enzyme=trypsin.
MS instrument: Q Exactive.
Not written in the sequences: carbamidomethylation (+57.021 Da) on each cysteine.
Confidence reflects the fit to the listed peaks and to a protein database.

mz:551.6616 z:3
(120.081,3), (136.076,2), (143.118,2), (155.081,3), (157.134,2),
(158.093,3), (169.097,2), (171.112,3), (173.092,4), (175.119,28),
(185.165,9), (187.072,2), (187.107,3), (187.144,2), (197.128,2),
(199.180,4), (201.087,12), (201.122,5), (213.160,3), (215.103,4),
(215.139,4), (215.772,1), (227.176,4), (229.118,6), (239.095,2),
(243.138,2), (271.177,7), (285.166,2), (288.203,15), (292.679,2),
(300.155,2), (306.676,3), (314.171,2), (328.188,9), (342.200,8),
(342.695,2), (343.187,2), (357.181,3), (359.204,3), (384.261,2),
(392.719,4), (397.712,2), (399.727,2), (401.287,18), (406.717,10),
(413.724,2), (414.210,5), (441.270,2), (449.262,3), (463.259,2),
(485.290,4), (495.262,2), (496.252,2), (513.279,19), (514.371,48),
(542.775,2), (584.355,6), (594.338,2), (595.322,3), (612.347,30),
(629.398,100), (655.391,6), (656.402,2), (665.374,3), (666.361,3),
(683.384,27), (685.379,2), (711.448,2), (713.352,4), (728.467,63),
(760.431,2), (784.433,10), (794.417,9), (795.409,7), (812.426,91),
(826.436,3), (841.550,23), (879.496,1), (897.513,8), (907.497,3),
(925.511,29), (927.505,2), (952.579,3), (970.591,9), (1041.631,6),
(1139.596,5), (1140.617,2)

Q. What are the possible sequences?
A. QREVVAELVDLLLR, 99%

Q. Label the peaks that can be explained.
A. VA-28 internal = 143.118, y1-17 = 158.093, VA internal = 171.112, AE-28 internal = 173.092, y1 = 175.119, LV-28 internal = 185.165, VD-28 internal = 187.107, LL-28 internal = 199.180, AE internal = 201.087, EV-28 internal = 201.122, LV internal = 213.160, VD internal = 215.103, LL internal = 227.176, EV internal = 229.118, y2-17 = 271.177, b2 = 285.166, y2 = 288.203, VAE internal = 300.155, b5^2 = 306.676, AEL internal = 314.171, EVV internal = 328.188, ELV internal = 342.200, y3-17 = 384.261, b7-18^2 = 397.712, y3 = 401.287, b7^2 = 406.717, b3 = 414.210, LVDL internal = 441.270, b8^2 = 463.259, b4-18 = 495.262, b4-17 = 496.252, b4 = 513.279, y4 = 514.371, a5 = 584.355, b5-18 = 594.338, b5-17 = 595.322, b5 = 612.347, y5 = 629.398, a6 = 655.391, b6-18 = 665.374, b6-17 = 666.361, b6 = 683.384, y6 = 728.467, a7 = 784.433, b7-18 = 794.417, b7 = 812.426, y7 = 841.550, a8 = 897.513, b8-18 = 907.497, b8 = 925.511, y8-18 = 952.579, y8 = 970.591, y9 = 1041.631, b10 = 1139.596

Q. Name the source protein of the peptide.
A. Deoxyguanosinetriphosphate triphosphohydrolase (FRAAL2024, Q0RP60), residues 280 to 293.

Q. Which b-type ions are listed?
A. b2, b3, b4, b5, b6, b7, b8 and b10.

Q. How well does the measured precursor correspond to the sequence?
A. Theoretical m/z = 551.6613, thus error = +0.5 ppm.